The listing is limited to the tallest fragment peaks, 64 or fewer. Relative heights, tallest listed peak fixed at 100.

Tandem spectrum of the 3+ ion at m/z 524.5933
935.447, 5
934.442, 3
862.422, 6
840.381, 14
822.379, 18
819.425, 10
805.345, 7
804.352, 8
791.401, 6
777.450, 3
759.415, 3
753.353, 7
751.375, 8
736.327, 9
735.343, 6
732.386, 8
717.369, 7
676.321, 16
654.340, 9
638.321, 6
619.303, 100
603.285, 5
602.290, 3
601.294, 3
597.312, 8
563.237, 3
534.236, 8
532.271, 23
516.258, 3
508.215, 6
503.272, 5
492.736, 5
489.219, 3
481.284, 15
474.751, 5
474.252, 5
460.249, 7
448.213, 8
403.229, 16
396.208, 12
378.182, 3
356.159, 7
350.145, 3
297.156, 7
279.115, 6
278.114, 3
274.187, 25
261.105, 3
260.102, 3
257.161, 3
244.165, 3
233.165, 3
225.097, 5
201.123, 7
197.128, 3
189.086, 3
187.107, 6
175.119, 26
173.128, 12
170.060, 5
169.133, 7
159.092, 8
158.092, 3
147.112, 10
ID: QTHGTIDSLSEEVR (very high, 99%)
Formula: C64H106N20O26; Precursor mass error: -0.4 ppm; Share of listed intensity explained: 55%; Bond coverage: 8 of 13
Peaks accounted for: {"y1": 175.119, "y2": 274.187, "y3": 403.229, "y4": 532.271, "y5": 619.303, "y6": 732.386, "y7": 819.425, "y8": 934.442, "b6": 638.321, "b7": 753.353, "b8": 840.381, "y1-NH3": 158.092, "y2-NH3": 257.161, "y5-H2O": 601.294, "b3-NH3": 350.145, "b5-NH3": 508.215, "b7-H2O": 735.343, "b7-NH3": 736.327, "b8-H2O": 822.379, "b9-H2O": 935.447, "int. SL-CO": 173.128, "int. SL": 201.123}

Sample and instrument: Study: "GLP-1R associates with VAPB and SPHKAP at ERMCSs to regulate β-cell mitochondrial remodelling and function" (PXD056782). The sample was prepared from Rattus norvegicus. Recorded for this sample: material: beta cell line (insulinoma cells); extract: anti-FLAG co-immunoprecipitate, on-bead tryptic digest. Cleaved with trypsin. Instrument: Q Exactive (fragmentation by HCD).